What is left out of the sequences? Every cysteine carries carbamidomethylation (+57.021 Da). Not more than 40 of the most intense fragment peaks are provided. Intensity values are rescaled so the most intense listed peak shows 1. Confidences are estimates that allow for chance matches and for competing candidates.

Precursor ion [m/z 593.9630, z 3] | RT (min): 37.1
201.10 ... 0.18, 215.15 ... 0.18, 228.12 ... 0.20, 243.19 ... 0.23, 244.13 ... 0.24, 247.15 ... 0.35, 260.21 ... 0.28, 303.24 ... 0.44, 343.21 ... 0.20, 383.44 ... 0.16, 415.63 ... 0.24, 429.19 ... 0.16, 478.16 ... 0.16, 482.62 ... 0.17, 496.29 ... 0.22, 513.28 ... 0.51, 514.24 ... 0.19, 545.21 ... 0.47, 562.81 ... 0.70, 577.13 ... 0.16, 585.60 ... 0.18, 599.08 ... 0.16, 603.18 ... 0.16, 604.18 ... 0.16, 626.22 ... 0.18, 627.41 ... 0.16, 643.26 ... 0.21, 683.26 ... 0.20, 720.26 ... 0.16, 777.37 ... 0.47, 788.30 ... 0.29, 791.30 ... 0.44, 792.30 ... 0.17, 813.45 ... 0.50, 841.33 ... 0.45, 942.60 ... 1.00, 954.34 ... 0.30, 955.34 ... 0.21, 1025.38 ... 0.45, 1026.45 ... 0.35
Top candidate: VGADIEAVAYGMGQDKR, confident
Modified residues: none
Theoretical neutral mass: 1778.8621 Da
Matched intensity: 45%
Bond coverage: 9 of 16
From protein: UDP-glucose 6-dehydrogenase YwqF (ywqF, P96718)
Location: 228-244
Organism: Bacillus subtilis
Annotation: 228.12 (b3), 303.24 (y2), 343.21 (b4), 478.16 (y8²⁺), 513.28 (y9²⁺), 562.81 (y10²⁺), 603.18 (y5), 777.37 (y14²⁺), 791.30 (y7), 792.30 (y7 isotope), 841.33 (y16²⁺), 954.34 (y8), 955.34 (y8 isotope), 1025.38 (y9), 1026.45 (y9 isotope)

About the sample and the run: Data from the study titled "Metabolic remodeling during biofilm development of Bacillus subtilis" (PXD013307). The sample was obtained from Bacillus subtilis subsp. subtilis NCIB 3610 = ATCC 6051 = DSM 10. Recorded for this sample: strain: NCIB 3610; material: pellicle biofilm cells; time: 32 h. Protein digestion was performed with trypsin. The data were collected using HCD fragmentation. Fragments were measured at unit resolution, so match them within 0.5 m/z.